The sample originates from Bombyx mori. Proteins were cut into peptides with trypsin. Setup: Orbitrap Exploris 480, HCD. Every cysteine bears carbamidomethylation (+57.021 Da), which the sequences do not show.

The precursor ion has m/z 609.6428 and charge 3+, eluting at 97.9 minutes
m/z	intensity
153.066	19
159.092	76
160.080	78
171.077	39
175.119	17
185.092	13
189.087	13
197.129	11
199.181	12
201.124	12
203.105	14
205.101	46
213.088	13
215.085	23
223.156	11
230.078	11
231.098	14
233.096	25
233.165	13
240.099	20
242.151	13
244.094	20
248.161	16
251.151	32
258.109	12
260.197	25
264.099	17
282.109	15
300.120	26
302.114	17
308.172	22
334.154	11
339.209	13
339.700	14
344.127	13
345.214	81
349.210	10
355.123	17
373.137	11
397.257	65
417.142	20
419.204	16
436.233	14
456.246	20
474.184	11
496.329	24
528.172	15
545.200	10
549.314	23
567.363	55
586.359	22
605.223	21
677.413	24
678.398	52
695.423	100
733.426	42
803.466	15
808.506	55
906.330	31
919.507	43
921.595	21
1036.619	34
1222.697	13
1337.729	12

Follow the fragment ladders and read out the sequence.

The precursor ion (m/z 609.6428, charge 3+) has a neutral mass of 1825.907 Da.

For the y series, read from the C-terminus and start from water plus a proton (19.018):
y2 260.197: +241.179 = possibly K + L/I
y3 397.257: +137.060 = H
y4 496.329: +99.072 = V
y5 567.363: +71.034 = A
y6 695.423: +128.060 = Q
y7 808.506: +113.083 = L/I
y8 921.595: +113.089 = L/I
y9 1036.619: +115.024 = D
y10 1222.697: +186.078 = W
y11 1337.729: +115.032 = D
Beyond the last y ion, up to the whole peptide (MH+): 489.18 = a stretch that the mass alone does not identify

b series, read from the N-terminus, starting from a proton (1.007):
b2 233.096: +232.089 = possibly M + T
b(n) 605.223: +372.127 = a stretch that the mass alone does not identify
b(n) 906.330: +301.107 = possibly D + W

From b 233.096, y 1337.729 and the neutral mass: 257.10 = possibly C(+57.02) + P, or E + Q

Sequence with mass gaps: [232.089][257.10]DWDLLQAVH[241.179]. Read L as L or I.

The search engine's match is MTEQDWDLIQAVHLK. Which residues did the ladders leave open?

MT accounts for the 232.089 gap (calc. 232.088).
EQ accounts for the 257.10 gap (calc. 257.101).
LK accounts for the 241.179 gap (calc. 241.179).
Peptide mass: 1825.903 Da (calculated).

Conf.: 99%
Peak annotations: 159.092 = immonium W, 203.105 = internal TE-CO, 205.101 = a2, 213.088 = internal TE-H2O, 215.085 = b2-H2O, 223.156 = internal HL-CO, 231.098 = internal TE, 233.096 = b2, 240.099 = internal EQ-H2O, 242.151 = internal IQ, 244.094 = internal QD, 251.151 = internal HL, 258.109 = internal EQ, 260.197 = y2, 302.114 = internal DW, 308.172 = internal AVH, 339.700 = y6-NH3 2+, 344.127 = b3-H2O, 355.123 = internal EQD-H2O, 373.137 = internal EQD, 397.257 = y3, 417.142 = internal DWD, 436.233 = internal QAVH, 474.184 = internal TEQD, 496.329 = y4, 545.200 = internal QDWD, 567.363 = y5, 605.223 = b5, 678.398 = y6-NH3, 695.423 = y6, 808.506 = y7, 906.330 = b7, 921.595 = y8, 1036.619 = y9, 1222.697 = y10, 1337.729 = y11